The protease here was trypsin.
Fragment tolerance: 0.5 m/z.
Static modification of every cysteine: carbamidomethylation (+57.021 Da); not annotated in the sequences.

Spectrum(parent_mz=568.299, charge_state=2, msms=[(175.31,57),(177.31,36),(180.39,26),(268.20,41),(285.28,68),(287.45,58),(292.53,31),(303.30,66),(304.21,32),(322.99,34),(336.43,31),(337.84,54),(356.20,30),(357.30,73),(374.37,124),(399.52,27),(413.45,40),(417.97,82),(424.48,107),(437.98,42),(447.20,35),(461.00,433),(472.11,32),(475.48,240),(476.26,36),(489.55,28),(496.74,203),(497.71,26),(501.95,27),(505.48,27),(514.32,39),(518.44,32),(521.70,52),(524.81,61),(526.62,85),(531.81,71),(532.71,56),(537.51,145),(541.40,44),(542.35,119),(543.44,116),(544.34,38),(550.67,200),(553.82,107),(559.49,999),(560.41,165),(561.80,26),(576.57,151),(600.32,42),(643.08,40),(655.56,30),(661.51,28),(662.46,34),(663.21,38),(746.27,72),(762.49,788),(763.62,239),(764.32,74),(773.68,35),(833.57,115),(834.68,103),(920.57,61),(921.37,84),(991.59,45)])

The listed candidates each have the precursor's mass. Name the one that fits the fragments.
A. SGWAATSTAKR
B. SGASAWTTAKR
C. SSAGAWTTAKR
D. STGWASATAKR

B.

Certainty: 0.99
Fragment annotation: 175.31: y(1) | 374.37: y(3) | 475.48: y(4) | 576.57: y(5) | 833.57: y(7) | 920.57: y(8) | 461.00: y(8)²⁺ | 991.59: y(9) | 496.74: y(9)²⁺ | 661.51: b(7) | 285.28: b(4)-H2O | 542.35: b(6)-H2O | 762.49: y(6) or b(8) | 559.49: p-H2O²⁺